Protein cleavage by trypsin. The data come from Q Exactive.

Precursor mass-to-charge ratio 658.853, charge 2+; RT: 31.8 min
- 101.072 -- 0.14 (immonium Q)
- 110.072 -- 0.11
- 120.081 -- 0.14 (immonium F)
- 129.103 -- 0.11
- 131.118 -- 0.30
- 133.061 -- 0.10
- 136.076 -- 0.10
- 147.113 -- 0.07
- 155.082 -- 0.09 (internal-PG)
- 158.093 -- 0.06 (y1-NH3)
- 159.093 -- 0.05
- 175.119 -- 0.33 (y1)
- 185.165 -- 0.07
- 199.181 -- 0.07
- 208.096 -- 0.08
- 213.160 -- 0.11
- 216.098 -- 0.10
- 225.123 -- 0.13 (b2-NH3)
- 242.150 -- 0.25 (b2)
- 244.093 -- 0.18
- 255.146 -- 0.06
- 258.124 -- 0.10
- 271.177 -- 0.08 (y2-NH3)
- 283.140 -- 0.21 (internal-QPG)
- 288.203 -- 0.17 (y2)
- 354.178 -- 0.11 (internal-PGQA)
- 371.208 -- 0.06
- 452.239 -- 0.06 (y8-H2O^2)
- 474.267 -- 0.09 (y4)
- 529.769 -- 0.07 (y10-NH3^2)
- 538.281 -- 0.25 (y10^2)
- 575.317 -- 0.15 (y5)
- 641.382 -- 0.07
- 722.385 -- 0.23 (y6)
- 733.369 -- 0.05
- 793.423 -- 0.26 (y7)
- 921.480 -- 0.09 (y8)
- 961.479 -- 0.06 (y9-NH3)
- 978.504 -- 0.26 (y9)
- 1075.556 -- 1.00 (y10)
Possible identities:
1) LQPGQAFTGELR: secure
Modifications: none
Molecular formula: C58H93N17O18
Share of listed intensity explained: 70%
Bond coverage: 9 of 11
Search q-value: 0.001
Measured neutral mass: 1315.691 Da
Order taken from the database: L1-Q2, G9-E10